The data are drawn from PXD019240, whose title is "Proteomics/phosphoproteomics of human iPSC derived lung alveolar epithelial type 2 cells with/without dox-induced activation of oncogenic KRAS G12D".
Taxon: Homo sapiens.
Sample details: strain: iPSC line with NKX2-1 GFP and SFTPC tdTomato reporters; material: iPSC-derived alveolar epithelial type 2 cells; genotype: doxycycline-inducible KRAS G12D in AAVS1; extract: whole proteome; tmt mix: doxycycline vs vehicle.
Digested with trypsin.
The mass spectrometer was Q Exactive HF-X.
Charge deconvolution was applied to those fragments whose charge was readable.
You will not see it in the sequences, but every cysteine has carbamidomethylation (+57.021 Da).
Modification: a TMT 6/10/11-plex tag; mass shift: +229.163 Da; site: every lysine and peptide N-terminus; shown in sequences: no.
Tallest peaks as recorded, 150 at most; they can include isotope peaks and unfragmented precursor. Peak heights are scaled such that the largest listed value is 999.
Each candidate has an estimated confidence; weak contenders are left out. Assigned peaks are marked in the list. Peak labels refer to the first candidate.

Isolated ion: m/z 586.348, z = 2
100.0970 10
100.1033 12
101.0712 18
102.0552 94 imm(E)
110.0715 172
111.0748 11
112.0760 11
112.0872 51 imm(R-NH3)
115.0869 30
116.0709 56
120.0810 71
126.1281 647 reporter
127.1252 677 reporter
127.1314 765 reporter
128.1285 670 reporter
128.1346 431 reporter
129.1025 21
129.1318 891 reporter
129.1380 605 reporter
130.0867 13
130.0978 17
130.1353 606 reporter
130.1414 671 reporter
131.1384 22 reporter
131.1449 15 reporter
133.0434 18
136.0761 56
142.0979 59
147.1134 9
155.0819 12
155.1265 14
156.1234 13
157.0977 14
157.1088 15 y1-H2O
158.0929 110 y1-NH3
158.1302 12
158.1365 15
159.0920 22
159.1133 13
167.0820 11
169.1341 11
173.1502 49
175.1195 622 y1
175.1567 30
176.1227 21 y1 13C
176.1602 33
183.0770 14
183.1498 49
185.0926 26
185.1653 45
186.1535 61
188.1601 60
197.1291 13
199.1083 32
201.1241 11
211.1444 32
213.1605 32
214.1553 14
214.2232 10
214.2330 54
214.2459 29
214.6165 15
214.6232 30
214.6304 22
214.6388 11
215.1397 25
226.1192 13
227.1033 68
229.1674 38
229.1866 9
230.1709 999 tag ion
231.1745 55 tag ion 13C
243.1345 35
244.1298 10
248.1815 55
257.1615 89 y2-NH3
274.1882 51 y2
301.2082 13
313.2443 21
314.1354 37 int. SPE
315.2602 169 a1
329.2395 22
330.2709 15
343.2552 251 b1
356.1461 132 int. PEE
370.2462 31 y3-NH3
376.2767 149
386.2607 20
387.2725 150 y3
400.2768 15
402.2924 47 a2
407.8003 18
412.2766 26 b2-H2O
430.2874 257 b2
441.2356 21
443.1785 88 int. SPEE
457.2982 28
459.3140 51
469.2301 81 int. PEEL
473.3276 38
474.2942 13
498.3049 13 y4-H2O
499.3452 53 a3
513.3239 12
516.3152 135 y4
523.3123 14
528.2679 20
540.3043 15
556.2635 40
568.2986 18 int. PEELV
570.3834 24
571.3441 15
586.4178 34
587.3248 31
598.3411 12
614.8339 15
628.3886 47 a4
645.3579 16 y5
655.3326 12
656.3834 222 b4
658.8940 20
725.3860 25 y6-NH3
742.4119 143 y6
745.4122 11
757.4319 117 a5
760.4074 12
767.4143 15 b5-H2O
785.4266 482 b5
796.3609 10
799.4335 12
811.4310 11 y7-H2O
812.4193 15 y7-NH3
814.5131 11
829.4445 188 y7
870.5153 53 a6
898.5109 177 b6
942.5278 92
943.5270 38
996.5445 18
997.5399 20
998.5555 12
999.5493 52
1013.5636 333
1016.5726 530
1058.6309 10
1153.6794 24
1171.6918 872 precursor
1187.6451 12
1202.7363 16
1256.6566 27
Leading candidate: LSPEELVR
Reliability: firm, 99%
Observed mass: 1170.681 Da